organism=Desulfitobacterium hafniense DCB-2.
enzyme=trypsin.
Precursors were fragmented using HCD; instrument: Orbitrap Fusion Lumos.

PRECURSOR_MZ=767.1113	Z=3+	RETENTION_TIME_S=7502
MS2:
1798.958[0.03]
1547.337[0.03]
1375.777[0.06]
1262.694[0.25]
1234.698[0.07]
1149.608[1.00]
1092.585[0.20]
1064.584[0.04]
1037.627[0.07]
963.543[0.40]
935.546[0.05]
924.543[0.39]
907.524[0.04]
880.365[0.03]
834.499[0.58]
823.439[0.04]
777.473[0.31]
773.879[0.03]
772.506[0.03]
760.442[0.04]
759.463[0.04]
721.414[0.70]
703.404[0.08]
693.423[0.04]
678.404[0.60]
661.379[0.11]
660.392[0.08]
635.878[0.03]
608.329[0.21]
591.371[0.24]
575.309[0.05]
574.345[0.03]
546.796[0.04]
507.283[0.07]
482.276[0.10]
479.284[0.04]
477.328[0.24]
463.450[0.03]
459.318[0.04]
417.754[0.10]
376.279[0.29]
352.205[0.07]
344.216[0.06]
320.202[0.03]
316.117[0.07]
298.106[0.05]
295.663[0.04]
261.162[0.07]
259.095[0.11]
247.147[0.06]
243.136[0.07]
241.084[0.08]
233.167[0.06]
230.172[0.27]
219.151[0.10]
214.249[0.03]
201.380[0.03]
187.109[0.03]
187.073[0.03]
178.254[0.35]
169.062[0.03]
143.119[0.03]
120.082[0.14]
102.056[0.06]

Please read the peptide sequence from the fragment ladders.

The precursor's neutral mass is 2298.312 Da, given m/z 767.1113 and charge 3+.

Stepping through the y ions from the C-terminus, beginning from water plus a proton (19.018):
y1 376.279: +357.261 = K(+229.16)
y2 477.328: +101.049 = T
y3 591.371: +114.043 = N
y4 678.404: +87.033 = S
y5 777.473: +99.069 = V
y6 924.543: +147.070 = F
y7 1037.627: +113.084 = L/I
Subtracting the last y ion from MH+: 1261.69 = a gap, not read here

The b series goes from the N-terminus, and its starting value is a proton (1.007):
b1 344.216: +343.209 = N with the terminal +229.16
b2 507.283: +163.067 = Y
b3 608.329: +101.046 = T
b4 721.414: +113.085 = L/I
b5 834.499: +113.085 = L/I
b6 963.543: +129.044 = E
b7 1092.585: +129.042 = E
b8 1149.608: +57.023 = G
b9 1262.694: +113.086 = L/I
b10 1375.777: +113.083 = L/I

The peptide matched here is (+229.16)-NYTLLEEGLIFVSNTK(+229.16); its mass is calculated as 2298.288 Da. The mass differences alone cannot distinguish L from I.

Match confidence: 99%
Ions assigned: 102.06: immonium E; 120.08: immonium F; 169.06: int EG-H2O; 187.07: int EG; 187.11: int VS; 219.15: int FV-CO; 230.17: tag ion; 233.17: int IF-CO; 241.08: int EE-H2O; 243.14: int LE; 247.15: int FV; 259.10: int EE; 261.16: int IF; 298.11: int EEG-H2O; 316.12: int EEG; 344.22: b1; 376.28: y1; 459.32: y2-H2O; 477.33: y2; 479.28: a2; 507.28: b2; 574.35: y3-NH3; 591.37: y3; 608.33: b3; 660.39: y4-H2O; 661.38: y4-NH3; 678.40: y4; 693.42: a4; 703.40: b4-H2O; 721.41: b4; 759.46: y5-H2O; 760.44: y5-NH3; 777.47: y5; 834.50: b5; 907.52: y6-NH3; 924.54: y6; 935.55: a6; 963.54: b6; 1037.63: y7; 1064.58: a7; 1092.59: b7; 1149.61: b8; 1234.70: a9; 1262.69: b9; 1375.78: b10